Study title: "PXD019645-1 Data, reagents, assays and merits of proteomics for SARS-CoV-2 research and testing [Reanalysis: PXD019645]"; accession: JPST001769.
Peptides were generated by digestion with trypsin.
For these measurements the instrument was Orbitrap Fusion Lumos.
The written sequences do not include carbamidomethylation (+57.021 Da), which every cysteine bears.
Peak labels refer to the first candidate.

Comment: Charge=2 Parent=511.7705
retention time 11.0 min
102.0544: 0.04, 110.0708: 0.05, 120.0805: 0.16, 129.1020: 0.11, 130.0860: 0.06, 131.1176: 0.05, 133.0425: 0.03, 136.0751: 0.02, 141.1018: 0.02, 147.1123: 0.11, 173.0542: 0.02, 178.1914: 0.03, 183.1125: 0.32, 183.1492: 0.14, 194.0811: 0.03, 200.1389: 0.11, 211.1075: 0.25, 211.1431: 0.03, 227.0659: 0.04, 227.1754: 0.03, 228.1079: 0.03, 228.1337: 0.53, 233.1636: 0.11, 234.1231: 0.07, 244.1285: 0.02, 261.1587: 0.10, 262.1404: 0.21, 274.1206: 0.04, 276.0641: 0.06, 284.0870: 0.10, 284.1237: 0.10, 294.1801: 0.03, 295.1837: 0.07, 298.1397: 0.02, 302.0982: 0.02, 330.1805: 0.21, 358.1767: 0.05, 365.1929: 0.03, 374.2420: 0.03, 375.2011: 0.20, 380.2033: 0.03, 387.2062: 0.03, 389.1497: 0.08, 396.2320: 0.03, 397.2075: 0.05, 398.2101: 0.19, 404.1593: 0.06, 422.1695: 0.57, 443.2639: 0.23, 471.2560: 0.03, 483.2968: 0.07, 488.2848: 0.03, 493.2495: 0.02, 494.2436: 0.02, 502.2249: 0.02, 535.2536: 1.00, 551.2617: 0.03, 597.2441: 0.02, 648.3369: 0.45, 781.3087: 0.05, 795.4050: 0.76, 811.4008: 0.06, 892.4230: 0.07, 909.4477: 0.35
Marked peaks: {"535.25": "y4", "795.41": "y6", "422.17": "y3", "228.13": "b2", "648.34": "y5", "909.45": "y7", "211.11": "b2-NH3", "262.14": "y2", "375.20": "b3", "398.21": "y6^2", "120.08": "immonium F", "200.14": "a2", "129.10": "y1-H2O", "233.16": "int(FI-CO)", "147.11": "y1", "261.16": "int(FI)", "389.15": "int(LCD)", "892.42": "y7-NH3", "276.06": "int(CD)", "130.09": "y1-NH3", "404.16": "y3-H2O", "358.18": "b3-NH3", "274.12": "int(LC)", "374.24": "int(FIL)", "227.18": "int(IL)", "471.26": "b4-NH3", "387.21": "int(ILC)", "488.28": "b4", "133.04": "immonium C(cam)", "244.13": "y2-H2O"}
Candidates:
1) LNFILCDK, probability 99%
Modified residues: only the fixed ones
Elemental formula: C46H75N11O13S
Calculated monoisotopic mass: 1021.5267 Da
Observed mass: 1021.526 Da
Order not fixed by the main ion series: none